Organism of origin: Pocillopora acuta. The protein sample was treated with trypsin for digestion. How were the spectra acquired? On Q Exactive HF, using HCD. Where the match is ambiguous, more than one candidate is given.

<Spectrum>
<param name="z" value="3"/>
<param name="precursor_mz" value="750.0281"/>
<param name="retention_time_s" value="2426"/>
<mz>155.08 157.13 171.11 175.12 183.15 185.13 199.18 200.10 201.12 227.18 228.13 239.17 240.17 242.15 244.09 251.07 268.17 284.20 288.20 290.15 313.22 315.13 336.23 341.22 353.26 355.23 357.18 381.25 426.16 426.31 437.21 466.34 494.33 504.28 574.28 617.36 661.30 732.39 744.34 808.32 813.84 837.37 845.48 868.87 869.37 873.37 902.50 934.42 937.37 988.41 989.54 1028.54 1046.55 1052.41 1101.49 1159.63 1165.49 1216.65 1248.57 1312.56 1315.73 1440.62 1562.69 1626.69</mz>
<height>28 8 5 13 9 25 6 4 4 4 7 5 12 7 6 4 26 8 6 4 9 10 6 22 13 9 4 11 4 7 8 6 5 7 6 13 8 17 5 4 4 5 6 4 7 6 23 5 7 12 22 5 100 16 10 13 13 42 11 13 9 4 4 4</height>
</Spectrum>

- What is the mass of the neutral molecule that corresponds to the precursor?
  In daltons, 2247.062, from (m/z − 1.00728) × 3.

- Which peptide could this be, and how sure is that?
  1. GPILLQDAQFLDEM(ox)SHFDR (prob. 0.99)

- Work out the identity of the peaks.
  155.08 (b2), 175.12 (y1), 240.17 (a3), 268.17 (b3), 290.15 (y2), 315.13 (int QDA), 353.26 (a4), 355.23 (int LLQ), 357.18 (int LQD), 381.25 (b4), 437.21 (y3), 494.33 (b5), 574.28 (y4), 661.30 (y5), 744.34 (y6-CH4SO), 868.87 (y14-H2O++), 869.37 (y14-NH3++), 934.42 (y15++), 988.41 (y8-CH4SO), 1052.41 (y8), 1101.49 (y9-CH4SO), 1165.49 (y9), 1248.57 (y10-CH4SO), 1312.56 (y10), 1440.62 (y11), 1562.69 (y13-CH4SO), 1626.69 (y13)
Probable co-eluting peptide: IAVGIGSGIDISELR [z=2] - 185.13 (b2), 284.20 (b3), 288.20 (y2), 341.22 (b4), 504.28 (y4), 617.36 (y5), 732.39 (y6), 845.48 (y7), 902.50 (y8), 1046.55 (y10), 1159.63 (y11), 1216.65 (y12)